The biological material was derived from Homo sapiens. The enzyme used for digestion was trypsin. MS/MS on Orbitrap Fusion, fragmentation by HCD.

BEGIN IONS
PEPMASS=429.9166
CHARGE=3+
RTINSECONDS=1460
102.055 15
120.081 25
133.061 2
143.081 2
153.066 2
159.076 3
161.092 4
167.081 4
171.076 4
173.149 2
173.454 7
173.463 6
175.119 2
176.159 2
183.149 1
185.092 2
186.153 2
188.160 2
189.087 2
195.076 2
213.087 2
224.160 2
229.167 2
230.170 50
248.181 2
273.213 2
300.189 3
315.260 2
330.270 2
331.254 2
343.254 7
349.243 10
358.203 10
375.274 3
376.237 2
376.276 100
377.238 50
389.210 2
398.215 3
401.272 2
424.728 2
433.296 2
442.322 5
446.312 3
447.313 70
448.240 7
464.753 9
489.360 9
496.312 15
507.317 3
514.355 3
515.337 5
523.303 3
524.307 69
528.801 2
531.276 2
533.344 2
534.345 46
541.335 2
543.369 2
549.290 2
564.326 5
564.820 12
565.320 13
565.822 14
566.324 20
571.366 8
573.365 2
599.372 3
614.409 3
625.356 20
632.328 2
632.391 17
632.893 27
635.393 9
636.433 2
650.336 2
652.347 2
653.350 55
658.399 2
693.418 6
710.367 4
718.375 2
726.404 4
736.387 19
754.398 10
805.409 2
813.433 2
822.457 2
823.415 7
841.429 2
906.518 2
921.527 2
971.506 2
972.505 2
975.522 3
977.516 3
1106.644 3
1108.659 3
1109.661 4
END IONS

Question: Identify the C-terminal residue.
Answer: It is lysine (K).

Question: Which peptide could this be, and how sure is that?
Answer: (tmt)-FFETSAK(tmt), confident

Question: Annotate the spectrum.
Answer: imm. E (102.06), imm. F (120.08), int(SA) (159.08), int(TS-CO) (161.09), int(TS-H2O) (171.08), int(TS) (189.09), y2++ (224.16), tag ion (230.17), a1 (349.24), y1 (376.28), b1 (377.24), y2 (447.31), a2 (496.31), b2 (524.31), y3 (534.35), a3 (625.36), y4 (635.39), b3 (653.35), a4 (726.40), b4-H2O (736.39), b4 (754.40), a5 (813.43), b5-H2O (823.42), b5 (841.43)

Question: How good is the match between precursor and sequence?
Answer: Calculated m/z 429.9165 implies an error of +0.3 ppm.

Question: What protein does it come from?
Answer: Ras-related protein Rab-10 (RAB10, P61026), residues 148 to 154; it is shared, with other genes numbering 2.